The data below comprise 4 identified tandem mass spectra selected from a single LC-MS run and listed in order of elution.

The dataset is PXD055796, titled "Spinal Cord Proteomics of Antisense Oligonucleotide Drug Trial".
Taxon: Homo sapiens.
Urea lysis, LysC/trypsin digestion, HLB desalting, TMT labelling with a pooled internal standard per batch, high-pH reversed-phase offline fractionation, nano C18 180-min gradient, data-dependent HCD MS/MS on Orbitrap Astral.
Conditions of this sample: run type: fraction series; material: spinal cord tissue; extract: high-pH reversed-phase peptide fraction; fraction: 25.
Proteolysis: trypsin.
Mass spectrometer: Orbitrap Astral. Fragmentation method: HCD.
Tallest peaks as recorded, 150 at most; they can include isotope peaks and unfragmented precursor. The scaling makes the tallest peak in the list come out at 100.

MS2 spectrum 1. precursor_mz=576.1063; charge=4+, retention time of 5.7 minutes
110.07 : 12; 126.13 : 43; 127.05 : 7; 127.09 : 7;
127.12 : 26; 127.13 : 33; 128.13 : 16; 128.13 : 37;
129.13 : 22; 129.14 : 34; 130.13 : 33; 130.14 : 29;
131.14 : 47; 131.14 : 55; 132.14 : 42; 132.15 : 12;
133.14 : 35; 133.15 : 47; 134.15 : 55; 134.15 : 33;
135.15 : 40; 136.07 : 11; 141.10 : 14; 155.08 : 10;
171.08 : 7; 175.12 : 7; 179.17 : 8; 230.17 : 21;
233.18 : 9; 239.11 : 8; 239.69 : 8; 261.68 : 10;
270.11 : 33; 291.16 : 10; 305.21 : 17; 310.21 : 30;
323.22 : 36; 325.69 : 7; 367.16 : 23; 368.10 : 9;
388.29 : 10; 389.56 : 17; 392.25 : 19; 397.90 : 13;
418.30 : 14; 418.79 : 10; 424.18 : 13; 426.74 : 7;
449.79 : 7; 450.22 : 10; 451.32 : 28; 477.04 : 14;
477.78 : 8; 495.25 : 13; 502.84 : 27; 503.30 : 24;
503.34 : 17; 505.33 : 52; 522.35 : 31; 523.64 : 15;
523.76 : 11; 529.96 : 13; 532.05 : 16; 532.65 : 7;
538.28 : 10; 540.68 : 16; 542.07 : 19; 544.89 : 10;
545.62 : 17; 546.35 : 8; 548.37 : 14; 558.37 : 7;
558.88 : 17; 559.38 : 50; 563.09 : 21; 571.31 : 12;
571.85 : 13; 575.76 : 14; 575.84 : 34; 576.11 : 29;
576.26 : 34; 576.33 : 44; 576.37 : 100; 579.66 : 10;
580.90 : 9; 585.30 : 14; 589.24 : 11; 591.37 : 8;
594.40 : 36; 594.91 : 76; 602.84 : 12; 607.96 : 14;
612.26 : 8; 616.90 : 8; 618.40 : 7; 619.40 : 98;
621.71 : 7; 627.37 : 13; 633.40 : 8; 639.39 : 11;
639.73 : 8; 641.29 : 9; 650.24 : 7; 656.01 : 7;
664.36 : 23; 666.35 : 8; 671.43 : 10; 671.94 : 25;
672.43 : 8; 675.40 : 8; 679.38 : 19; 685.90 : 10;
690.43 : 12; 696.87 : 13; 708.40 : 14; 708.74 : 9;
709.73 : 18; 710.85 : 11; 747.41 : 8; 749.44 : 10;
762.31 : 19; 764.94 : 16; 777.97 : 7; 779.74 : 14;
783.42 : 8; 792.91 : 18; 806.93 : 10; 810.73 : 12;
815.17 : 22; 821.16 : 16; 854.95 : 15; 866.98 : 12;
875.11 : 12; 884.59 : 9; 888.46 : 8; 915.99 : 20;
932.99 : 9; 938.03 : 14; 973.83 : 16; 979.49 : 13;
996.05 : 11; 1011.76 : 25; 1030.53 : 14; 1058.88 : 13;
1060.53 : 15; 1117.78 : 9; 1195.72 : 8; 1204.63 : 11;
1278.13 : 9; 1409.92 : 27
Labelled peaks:
  451.32 y1
  522.35 y2
  261.68 y2++
  619.40 y3
  310.21 y3++
  502.84 b4++
  1117.78 b5
  559.38 b5++
  594.91 b6++
  671.94 b8++
  777.97 b10++
  505.33 y2-NH3
  672.43 y4-H2O
  571.85 precursor-NH3++++
  576.11 precursor++++
  270.11 internal GPD
  367.16 internal PGPD
  424.18 internal PGPDG
  305.21 cleaved tag
  126.13 reporter
  127.12 reporter
  127.13 reporter
  128.13 reporter
  128.13 reporter
  129.13 reporter
  129.14 reporter
  130.13 reporter
  130.14 reporter
  131.14 reporter
  131.14 reporter
  132.14 reporter
  132.15 reporter
  133.14 reporter
  133.15 reporter
  134.15 reporter
  134.15 reporter
  135.15 reporter
  503.34 b4++ iso1
Candidate sequences:
- [TMTpro]-K[TMTpro]GPLIAPGPDGAPAK[TMTpro], 0.99

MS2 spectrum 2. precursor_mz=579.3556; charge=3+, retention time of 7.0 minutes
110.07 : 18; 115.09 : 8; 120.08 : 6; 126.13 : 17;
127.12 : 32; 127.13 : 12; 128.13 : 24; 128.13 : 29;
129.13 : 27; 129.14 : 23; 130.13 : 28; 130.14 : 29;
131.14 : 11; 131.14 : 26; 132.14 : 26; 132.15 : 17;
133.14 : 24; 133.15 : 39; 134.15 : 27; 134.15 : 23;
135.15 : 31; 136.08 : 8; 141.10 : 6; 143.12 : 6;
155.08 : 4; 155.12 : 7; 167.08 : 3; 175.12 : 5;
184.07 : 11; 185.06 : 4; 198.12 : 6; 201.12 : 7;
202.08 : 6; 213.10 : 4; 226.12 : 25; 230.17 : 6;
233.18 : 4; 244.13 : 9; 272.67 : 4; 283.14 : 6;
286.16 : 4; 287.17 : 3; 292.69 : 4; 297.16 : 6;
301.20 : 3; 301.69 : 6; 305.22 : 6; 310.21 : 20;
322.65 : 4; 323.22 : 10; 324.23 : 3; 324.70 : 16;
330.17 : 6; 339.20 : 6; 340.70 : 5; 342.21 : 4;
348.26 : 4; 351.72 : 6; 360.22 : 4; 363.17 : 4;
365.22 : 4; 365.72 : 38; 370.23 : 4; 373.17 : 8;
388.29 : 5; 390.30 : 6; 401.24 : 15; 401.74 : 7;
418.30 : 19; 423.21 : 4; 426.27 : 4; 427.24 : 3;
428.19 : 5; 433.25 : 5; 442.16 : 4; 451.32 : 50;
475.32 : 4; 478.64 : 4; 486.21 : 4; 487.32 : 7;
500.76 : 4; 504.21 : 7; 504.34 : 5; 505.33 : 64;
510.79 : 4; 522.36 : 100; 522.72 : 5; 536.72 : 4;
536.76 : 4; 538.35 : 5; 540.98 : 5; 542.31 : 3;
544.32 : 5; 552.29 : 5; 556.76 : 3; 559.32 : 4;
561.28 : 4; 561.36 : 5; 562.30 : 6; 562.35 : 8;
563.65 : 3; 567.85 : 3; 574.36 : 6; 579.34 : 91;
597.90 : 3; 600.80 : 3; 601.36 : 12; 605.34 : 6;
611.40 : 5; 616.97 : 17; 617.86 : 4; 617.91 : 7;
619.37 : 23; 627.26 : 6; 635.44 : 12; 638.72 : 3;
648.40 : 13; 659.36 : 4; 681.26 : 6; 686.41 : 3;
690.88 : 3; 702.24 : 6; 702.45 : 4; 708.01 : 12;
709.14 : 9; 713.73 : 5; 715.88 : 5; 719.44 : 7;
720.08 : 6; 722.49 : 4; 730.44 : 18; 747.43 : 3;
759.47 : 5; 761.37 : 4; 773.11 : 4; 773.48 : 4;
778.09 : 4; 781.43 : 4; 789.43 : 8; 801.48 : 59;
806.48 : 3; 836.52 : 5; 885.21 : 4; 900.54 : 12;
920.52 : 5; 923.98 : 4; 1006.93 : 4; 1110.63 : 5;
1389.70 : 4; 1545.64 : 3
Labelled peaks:
  451.32 y1
  522.36 y2
  635.44 y3
  836.52 y5
  567.85 y8++
  418.30 b1
  505.33 b2
  730.44 b4
  801.48 b5
  900.54 b6
  559.32 y8-NH3++
  487.32 b2-H2O
  390.30 a1
  702.45 a4
  773.48 a5
  297.16 internal PQA
  305.22 cleaved tag
  126.13 reporter
  127.12 reporter
  127.13 reporter
  128.13 reporter
  128.13 reporter
  129.13 reporter
  129.14 reporter
  130.13 reporter
  130.14 reporter
  131.14 reporter
  131.14 reporter
  132.14 reporter
  132.15 reporter
  133.14 reporter
  133.15 reporter
  134.15 reporter
  134.15 reporter
  135.15 reporter
Candidate sequences:
- [TMTpro]-LSPQAVNSIAK[TMTpro], 0.99

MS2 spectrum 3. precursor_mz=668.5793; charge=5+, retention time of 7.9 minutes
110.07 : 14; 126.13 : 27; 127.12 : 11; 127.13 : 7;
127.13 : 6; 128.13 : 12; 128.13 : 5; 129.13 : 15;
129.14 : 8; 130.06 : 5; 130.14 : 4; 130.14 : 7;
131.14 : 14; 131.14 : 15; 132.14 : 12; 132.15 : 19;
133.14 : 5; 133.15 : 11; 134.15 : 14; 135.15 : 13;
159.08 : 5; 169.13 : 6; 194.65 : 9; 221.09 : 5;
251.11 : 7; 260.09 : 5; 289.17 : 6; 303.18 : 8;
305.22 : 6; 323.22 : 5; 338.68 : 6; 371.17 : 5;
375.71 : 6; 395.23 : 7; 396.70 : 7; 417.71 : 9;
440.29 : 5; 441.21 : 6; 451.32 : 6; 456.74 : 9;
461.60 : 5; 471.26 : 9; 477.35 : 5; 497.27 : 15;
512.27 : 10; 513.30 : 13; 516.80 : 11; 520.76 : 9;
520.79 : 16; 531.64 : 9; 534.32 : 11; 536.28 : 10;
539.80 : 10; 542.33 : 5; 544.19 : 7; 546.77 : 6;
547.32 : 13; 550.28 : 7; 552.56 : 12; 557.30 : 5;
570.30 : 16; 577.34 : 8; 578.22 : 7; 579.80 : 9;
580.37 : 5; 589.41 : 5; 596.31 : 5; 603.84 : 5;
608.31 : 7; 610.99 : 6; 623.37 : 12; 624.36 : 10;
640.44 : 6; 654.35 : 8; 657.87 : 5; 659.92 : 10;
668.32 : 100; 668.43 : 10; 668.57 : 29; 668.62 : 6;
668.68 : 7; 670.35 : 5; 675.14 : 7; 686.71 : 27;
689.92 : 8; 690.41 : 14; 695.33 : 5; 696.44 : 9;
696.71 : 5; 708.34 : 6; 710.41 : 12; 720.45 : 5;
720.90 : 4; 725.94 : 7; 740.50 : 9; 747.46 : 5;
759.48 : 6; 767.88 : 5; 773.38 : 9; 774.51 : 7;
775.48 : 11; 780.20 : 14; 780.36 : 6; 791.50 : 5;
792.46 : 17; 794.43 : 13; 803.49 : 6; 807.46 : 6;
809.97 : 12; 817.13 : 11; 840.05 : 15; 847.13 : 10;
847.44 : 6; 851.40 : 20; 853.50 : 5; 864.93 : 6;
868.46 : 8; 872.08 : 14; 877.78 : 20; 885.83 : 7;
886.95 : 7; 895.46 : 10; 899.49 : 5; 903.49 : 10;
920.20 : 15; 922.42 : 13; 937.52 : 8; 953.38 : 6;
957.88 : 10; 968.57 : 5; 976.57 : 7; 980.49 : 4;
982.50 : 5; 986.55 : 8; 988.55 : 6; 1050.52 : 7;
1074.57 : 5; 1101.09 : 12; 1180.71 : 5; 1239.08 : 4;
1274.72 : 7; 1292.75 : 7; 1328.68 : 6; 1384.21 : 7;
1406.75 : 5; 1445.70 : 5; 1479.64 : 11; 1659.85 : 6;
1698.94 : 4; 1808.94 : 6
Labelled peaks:
  451.32 y1
  623.37 y3
  710.41 y4
  895.46 y16++
  690.41 b4
  803.49 b5
  775.48 b9++
  303.18 y3-H2O++
  539.80 y8-NH3++
  794.43 y14-H2O++
  886.95 y16-NH3++
  986.55 b7-H2O
  126.13 reporter
  127.12 reporter
  127.13 reporter
  127.13 reporter
  128.13 reporter
  128.13 reporter
  129.13 reporter
  129.14 reporter
  130.14 reporter
  130.14 reporter
  131.14 reporter
  131.14 reporter
  132.14 reporter
  132.15 reporter
  133.14 reporter
  133.15 reporter
  134.15 reporter
  135.15 reporter
Candidate sequences:
- [TMTpro]-QGSLINSLK[TMTpro]PSGPTPASGQLSSGDK[TMTpro], 0.90

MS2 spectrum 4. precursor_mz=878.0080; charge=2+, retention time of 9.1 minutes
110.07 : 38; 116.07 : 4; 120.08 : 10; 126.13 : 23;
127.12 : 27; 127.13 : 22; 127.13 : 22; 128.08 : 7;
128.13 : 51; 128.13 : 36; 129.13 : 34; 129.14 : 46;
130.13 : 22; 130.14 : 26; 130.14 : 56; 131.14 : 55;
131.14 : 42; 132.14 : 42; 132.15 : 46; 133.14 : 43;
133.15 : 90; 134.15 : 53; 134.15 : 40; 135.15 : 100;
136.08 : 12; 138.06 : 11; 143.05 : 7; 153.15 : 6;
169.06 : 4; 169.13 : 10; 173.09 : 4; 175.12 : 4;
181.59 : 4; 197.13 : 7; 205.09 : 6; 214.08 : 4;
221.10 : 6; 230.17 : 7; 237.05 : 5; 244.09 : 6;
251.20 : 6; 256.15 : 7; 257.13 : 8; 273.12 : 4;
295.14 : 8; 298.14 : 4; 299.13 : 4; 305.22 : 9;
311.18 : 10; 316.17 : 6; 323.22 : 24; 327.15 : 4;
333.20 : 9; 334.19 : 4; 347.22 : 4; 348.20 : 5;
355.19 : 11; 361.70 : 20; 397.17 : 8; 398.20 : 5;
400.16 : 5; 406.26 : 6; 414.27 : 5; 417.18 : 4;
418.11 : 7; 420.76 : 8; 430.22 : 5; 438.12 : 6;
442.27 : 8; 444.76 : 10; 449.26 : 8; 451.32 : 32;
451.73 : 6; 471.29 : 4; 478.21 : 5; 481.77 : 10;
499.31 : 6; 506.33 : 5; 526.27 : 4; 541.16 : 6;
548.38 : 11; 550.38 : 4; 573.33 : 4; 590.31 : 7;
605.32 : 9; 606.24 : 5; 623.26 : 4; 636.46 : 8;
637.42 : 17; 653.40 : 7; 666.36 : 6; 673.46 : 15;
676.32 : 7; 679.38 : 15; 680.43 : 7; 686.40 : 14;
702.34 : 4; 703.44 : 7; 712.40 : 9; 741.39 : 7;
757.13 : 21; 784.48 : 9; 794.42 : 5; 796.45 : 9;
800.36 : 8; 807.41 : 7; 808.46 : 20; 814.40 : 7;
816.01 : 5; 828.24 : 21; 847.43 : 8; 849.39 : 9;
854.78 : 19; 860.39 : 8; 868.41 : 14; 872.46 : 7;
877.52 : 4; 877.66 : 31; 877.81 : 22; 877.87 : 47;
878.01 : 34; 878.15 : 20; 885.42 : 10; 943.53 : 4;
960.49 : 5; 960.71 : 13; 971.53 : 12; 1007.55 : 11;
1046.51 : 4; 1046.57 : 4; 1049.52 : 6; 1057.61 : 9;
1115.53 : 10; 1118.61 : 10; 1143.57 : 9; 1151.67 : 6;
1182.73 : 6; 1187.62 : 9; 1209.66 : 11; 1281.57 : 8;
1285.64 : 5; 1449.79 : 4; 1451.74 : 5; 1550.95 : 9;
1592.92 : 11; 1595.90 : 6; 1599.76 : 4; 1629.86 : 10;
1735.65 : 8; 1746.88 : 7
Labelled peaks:
  451.32 y1
  550.38 y2
  637.42 y3
  784.48 y4
  442.27 b1
  686.40 b3
  872.46 b5
  971.53 b6
  1118.61 b7
  1187.62 b8-H2O
  414.27 a1
  943.53 a6
  878.01 precursor++
  110.07 imm H
  120.08 imm F
  126.13 reporter
  127.12 reporter
  127.13 reporter
  127.13 reporter
  128.13 reporter
  128.13 reporter
  129.13 reporter
  129.14 reporter
  130.13 reporter
  130.14 reporter
  130.14 reporter
  131.14 reporter
  131.14 reporter
  132.14 reporter
  132.15 reporter
  133.14 reporter
  133.15 reporter
  134.15 reporter
  134.15 reporter
  135.15 reporter
Candidate sequences:
- [TMTpro]-HMLADVFSVK[TMTpro], 0.99